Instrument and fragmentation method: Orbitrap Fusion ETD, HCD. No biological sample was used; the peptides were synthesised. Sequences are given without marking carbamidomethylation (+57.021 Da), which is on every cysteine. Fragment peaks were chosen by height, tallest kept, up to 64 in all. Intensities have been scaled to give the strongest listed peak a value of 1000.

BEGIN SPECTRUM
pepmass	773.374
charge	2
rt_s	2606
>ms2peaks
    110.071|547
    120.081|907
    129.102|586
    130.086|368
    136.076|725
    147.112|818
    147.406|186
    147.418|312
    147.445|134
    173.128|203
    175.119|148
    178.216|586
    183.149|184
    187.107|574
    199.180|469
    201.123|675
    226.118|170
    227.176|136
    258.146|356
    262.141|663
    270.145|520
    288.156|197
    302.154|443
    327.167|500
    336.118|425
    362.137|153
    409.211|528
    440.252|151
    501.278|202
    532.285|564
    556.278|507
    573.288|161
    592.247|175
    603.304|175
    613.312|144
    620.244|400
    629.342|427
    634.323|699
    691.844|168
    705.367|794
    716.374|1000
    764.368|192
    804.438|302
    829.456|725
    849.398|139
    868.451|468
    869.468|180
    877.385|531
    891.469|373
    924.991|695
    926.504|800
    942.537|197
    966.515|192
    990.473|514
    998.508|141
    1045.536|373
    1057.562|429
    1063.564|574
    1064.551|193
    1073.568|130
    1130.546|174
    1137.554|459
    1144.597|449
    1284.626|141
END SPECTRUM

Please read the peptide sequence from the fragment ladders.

The 2+ precursor ion, m/z 773.374, has neutral mass 1544.733 Da.

The y ions, taken from the C-terminus, build up from water plus a proton (19.018):
y1 147.112: +128.094 = K
y2 262.141: +115.029 = D
y3 409.211: +147.070 = F
y4 556.278: +147.067 = F
y 869.468: +313.190 = residues left unassigned
y 926.504: +57.036 = G
y 1063.564: +137.060 = H
MH+ minus the last y ion: 482.18 = residues left unassigned

b fragments, read from the N-terminus, starting with one proton (1.007):
b 336.118: +335.111 = residues left unassigned
b 620.244: +284.126 = a gap that could be F + H
b 877.385: +257.141 = a gap that could be E + K, or R + T
b 990.473: +113.088 = L/I
b 1137.554: +147.081 = F
b 1284.626: +147.072 = F
Between the last b ion and the whole peptide (MH+ - H2O): 243.10 = a gap that could be D + K, or D + Q, or E + N, or G + W

The complement of y 1063.564 lies 147.07 from b 336.118: F
The complement of y 869.468 lies 200.10 from b 877.385: a gap that could be L/I + S, or T + V

Result: (335.111 Da)FHG(200.10 Da)LFFDK, incomplete where a mass is shown. Each L may be isoleucine.

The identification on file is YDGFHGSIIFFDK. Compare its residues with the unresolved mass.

Gap 335.111 -> YDG (335.112)
Gap 200.10 -> SI (200.116)
Calculated mass 1544.730 Da; observed 1544.733 Da.

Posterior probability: 99%
Assignments:
ion	m/z
immonium F	120.081
y1	147.112
y8	926.504
immonium Y	136.076
y11++	634.323
int(SI)	201.123
y2	262.141
y1-H2O	129.102
y9	1063.564
y9++	532.285
immonium H	110.071
b8	877.385
y3	409.211
b9	990.473
y4	556.278
int(II-CO)	199.180
b10	1137.554
b3	336.118
b5	620.244
y9-H2O	1045.536
y1-NH3	130.086
int(GSI)	258.146
int(SI-CO)	173.128
y9 isotope	1064.551
precursor-H2O++	764.368
y7	869.468
a5	592.247
y12++	691.844
b11	1284.626
a8	849.398
int(II)	227.176